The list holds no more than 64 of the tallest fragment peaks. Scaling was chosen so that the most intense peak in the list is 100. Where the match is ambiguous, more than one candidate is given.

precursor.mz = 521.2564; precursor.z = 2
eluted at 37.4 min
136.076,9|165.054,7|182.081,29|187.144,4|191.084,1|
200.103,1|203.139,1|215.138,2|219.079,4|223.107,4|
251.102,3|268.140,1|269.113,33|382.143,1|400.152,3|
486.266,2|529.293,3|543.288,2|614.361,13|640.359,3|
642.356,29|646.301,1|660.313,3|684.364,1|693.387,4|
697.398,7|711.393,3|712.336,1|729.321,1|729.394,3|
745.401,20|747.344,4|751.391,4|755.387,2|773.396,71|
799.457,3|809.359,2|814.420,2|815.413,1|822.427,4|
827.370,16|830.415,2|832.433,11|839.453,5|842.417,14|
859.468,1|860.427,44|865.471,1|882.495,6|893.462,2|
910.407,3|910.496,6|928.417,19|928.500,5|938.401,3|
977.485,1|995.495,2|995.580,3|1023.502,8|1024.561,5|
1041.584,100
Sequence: LTDRGVMSY, probability 99%
Molecular formula: C44H72N12O15S; Theoretical neutral mass: 1040.4961 Da; Error: +2.1 ppm; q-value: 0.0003; Source protein: Interferon regulatory factor 3 (IRF3, Q14653); Position in protein: 252-260; Species: Homo sapiens; Precursor neutral mass: 1040.498 Da; Order not shown by the fragments: D3-R4
Explained peaks:
immonium Y	136.076
y1+	182.081
a2+	187.144
int(MS-CO)	191.084
b2+	215.138
int(MS)	219.079
y2-H2O+	251.102
y2+	269.113
y3-H2O+	382.143
y3+	400.152
b4+	486.266
b5+	543.288
a6+	614.361
b6+	642.356
a7+	745.401
b7-H2O+	755.387
b7+	773.396
y7-H2O+	809.359
y7+	827.370
a8+	832.433
b8-H2O+	842.417
b8+	860.427
y8-H2O+	910.407
y8+	928.417

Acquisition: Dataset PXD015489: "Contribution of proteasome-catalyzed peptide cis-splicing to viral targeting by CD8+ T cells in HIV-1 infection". This sample is of Homo sapiens origin. Conditions of this sample: strain: C8166; material: T cell line cells; treatment: HIV-1 IIIB infection; extract: HLA class I-bound peptides (W6/32 immunoprecipitation). Keep in mind that nobody digested this sample with a protease before measuring it. MS/MS acquired on Orbitrap Fusion Lumos.